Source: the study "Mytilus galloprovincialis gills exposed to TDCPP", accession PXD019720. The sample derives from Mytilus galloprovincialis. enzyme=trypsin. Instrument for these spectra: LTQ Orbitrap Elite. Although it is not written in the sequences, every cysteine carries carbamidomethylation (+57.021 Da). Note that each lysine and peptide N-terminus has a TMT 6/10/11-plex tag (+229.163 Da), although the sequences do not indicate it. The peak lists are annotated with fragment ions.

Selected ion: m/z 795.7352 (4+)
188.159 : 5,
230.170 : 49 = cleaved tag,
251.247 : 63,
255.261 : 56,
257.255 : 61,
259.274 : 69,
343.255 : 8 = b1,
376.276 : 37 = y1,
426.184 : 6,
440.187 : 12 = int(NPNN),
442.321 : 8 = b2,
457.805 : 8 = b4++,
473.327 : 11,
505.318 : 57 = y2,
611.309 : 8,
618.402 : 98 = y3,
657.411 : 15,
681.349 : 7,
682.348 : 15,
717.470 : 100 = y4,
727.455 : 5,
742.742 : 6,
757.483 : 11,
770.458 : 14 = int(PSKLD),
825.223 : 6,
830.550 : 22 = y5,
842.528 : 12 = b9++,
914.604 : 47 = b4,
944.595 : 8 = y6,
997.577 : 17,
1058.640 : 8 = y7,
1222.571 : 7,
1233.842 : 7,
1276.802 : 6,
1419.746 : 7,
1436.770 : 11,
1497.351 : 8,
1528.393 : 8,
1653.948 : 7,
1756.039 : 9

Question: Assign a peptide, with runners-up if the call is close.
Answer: LVKDPSKLDINPNNNIVIEK 0.99